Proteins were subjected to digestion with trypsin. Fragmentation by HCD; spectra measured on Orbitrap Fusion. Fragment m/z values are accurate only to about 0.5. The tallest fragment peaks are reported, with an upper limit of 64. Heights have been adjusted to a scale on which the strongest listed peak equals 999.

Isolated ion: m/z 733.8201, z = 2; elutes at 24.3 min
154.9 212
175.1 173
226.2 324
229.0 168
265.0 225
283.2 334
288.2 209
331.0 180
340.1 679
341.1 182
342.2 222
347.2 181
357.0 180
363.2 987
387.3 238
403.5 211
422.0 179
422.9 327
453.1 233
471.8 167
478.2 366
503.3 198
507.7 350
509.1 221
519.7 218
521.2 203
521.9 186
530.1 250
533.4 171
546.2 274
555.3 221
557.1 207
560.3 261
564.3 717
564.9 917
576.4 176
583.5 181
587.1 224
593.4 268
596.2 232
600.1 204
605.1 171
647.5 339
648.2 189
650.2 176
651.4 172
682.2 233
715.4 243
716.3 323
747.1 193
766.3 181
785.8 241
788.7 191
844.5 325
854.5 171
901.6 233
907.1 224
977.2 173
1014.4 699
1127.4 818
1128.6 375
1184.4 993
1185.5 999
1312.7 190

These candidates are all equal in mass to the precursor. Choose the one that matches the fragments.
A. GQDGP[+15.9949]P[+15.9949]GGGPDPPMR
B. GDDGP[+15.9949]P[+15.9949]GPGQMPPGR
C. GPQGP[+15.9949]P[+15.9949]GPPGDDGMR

Answer: C
Totals of matched b and y ions: 4 for A, 4 for B and 19 for C.

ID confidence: 90%
Ion assignments: [(1184.4, "y12"), (363.2, "y3"), (1127.4, "y11"), (564.3, "y11^2"), (1014.4, "y10"), (340.1, "b4"), (478.2, "y4"), (507.7, "y10^2"), (283.2, "b3"), (422.9, "y8^2"), (844.5, "y8"), (453.1, "b5"), (288.2, "y2-18"), (1312.7, "y13"), (650.2, "y6"), (175.1, "y1")]